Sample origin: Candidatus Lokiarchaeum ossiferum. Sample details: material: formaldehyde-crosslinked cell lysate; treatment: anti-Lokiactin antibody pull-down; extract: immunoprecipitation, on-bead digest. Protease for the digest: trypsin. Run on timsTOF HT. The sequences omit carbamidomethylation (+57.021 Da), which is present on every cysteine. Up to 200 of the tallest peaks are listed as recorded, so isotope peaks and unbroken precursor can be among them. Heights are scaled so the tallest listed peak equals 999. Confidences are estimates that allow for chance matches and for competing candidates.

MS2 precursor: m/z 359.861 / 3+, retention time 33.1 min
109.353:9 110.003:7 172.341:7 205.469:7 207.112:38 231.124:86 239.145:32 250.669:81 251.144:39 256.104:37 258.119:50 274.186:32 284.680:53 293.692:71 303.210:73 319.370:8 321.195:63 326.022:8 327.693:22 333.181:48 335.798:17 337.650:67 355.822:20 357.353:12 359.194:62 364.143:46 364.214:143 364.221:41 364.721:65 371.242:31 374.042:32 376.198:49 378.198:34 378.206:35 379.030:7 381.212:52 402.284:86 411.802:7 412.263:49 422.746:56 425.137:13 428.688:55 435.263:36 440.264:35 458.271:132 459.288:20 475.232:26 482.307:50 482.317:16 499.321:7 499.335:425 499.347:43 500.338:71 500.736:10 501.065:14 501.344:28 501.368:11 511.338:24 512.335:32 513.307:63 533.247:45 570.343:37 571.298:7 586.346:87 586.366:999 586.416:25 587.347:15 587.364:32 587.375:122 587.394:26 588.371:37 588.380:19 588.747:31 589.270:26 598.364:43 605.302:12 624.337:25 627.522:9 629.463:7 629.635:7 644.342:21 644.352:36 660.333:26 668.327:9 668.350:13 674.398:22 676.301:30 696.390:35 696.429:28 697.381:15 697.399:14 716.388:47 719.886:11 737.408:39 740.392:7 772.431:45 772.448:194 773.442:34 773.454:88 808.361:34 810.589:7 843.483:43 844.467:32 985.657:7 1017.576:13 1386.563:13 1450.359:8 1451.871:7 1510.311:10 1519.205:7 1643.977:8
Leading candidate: SFAWSPVRK
Estimated confidence: good
Alternatives: none in contention
Modifications: none; Molecular formula: C51H76N14O12; Calculated monoisotopic mass: 1076.5767 Da; Matched intensity: 44%; Cleavages seen: 6 of 8; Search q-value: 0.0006; Protein: Archaeal histone A (NEF87_000915, A0ABY6HML1); Organism: Candidatus Lokiarchaeum; Precursor neutral mass: 1076.561 Da; Residues the ladder does not order: S1-F2, R8-K9
Fragment assignments: 586.366: y(5), 499.335: y(4), 772.448: y(6), 773.454: y(6) iso1, 402.284: y(3), 303.210: y(2), 293.692: y(5)++, 500.338: y(4) iso1, 284.680: y(5)-H2O++, 482.307: y(4)-NH3, 843.483: y(7), 207.112: a(2), 378.206: y(6)-NH3++, 440.264: internal-SPVR, 676.301: b(6), 501.344: y(4) iso2